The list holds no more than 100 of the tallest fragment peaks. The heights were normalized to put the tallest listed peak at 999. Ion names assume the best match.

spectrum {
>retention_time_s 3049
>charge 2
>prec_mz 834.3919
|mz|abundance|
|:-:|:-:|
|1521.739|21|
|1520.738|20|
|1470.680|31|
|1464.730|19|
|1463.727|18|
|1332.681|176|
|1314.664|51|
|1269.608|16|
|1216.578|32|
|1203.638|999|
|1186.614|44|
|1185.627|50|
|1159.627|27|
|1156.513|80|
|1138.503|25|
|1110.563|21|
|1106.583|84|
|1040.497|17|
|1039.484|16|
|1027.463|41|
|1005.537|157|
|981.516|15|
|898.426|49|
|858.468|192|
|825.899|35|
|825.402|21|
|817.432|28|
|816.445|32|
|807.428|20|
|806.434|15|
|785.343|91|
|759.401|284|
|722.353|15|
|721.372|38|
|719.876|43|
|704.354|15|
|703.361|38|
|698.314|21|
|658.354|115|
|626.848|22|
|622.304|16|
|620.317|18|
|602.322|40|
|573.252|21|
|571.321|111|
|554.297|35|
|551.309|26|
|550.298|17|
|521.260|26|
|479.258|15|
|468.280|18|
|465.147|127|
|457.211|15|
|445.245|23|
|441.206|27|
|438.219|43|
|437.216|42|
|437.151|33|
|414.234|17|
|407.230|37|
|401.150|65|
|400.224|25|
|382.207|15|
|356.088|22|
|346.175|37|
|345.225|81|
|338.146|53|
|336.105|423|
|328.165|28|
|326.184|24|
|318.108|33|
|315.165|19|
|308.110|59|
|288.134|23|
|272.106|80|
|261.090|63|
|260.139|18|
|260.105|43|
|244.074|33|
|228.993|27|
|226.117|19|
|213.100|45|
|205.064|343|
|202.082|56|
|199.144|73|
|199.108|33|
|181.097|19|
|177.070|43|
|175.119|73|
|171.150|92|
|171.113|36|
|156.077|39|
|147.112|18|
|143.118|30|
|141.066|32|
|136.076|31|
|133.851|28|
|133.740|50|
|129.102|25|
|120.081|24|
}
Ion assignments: 175.119 -> y1 | 345.225 -> y3 | 571.321 -> y5 | 658.354 -> y6 | 759.401 -> y7 | 858.468 -> y8 | 1005.537 -> y9 | 1106.583 -> y10 | 1203.638 -> y11 | 602.322 -> y11²⁺ | 1332.681 -> y12 | 1463.727 -> y13 | 1520.738 -> y14 | 205.064 -> b2 | 336.105 -> b3 | 465.147 -> b4 | 554.297 -> y5-NH3 | 1185.627 -> y11-H2O | 1186.614 -> y11-NH3 | 1314.664 -> y12-H2O | 141.066 -> b2-CH4SO | 272.106 -> b3-CH4SO | 401.150 -> b4-CH4SO | 177.070 -> a2 | 308.110 -> a3 | 437.151 -> a4 | 143.118 -> GI-CO internal | 171.113 -> GI internal | 181.097 -> PT-H2O internal | 199.108 -> PT internal | 261.090 -> ME internal | 328.165 -> PTF-H2O internal | 346.175 -> PTF internal | 445.245 -> PTFV internal | 120.081 -> imm F | 1464.730 -> y13 isotope | 1521.739 -> y14 isotope
Proposed peptide: M(+15.99)GMEPTFVTSPEGIR (0.99)
Modifications: oxidation on M1
Cleavages seen: 12 of 14
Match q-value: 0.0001
Measured neutral mass: 1666.769 Da

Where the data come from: Experimental condition: organism: Metallosphaera javensis; material: whole cells; treatment: none (host monoculture). The proteins underwent trypsin digestion. Instrument: Orbitrap Exploris 480; fragmentation: HCD.